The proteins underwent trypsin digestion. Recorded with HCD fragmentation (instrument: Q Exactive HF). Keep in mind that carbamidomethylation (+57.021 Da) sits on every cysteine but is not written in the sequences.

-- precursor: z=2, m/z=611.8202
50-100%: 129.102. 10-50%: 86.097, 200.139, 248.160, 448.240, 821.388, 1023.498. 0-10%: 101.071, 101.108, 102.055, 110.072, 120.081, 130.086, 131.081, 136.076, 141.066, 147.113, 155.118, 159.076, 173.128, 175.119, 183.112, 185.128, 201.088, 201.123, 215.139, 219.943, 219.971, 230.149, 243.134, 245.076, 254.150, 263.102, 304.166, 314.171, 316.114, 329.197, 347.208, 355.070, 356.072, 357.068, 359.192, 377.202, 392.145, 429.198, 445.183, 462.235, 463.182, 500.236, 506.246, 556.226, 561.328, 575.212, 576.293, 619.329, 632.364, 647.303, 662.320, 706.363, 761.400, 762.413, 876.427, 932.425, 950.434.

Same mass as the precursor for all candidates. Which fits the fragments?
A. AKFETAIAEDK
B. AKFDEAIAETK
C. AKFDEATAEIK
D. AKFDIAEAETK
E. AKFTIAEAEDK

B, which is AKFDEAIAETK. The counts of b and y ions that match are 6 for A, 14 for B, 11 for C, 11 for D and 6 for E.

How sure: 0.99
Peak assignments: 147.113 y1; 248.160 y2; 377.202 y3; 448.240 y4; 561.328 y5; 632.364 y6; 761.400 y7; 876.427 y8; 1023.498 y9; 576.293 y10^2; 200.139 b2; 347.208 b3; 462.235 b4; 662.320 b6; 129.102 y1-H2O; 130.086 y1-NH3; 230.149 y2-H2O; 359.192 y3-H2O; 183.112 b2-NH3; 329.197 b3-H2O; 185.128 int. AI; 201.088 int. EA; 245.076 int. DE; 263.102 int. FD; 314.171 int. EAI; 316.114 int. DEA; 392.145 int. FDE; 429.198 int. DEAI; 463.182 int. FDEA; 86.097 immonium L/I; 101.108 immonium K; 102.055 immonium E; 120.081 immonium F